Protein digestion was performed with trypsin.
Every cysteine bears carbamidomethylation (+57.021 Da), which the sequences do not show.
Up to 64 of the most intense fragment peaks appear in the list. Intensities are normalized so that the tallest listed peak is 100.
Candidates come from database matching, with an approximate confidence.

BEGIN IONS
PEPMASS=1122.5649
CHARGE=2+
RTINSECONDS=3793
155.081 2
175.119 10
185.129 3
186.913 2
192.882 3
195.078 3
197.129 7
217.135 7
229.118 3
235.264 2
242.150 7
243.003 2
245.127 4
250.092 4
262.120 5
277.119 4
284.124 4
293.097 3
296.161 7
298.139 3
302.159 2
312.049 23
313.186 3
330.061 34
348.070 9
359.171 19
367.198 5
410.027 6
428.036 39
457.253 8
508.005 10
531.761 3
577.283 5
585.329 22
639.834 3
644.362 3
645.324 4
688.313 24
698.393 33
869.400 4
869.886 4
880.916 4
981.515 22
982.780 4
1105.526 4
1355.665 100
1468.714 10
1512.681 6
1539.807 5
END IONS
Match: QAPFNFALPYNPADIQPNAR
Match confidence: 90%
Modifications: none
Calculated mass: 2243.1124 Da
Intensity explained: 51%
Backbone bonds with an ion: 6 of 19
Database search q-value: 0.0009
Order not shown by the fragments: Q1-F6, A7-L8, P9-N11, P12-D14, I15-Q16, P17-A19
Fragment annotation:
ion	m/z
y12	1355.665
y6	698.393
b6-NH3	688.313
y9	981.515
int(PFN)	359.171
y1	175.119
y4	457.253
int(PF-CO)	217.135
int(IQ)	242.150
int(FN)	262.120
y14	1539.807
int(PF)	245.127
int(PAD)	284.124
int(AL)	185.129
int(DI)	229.118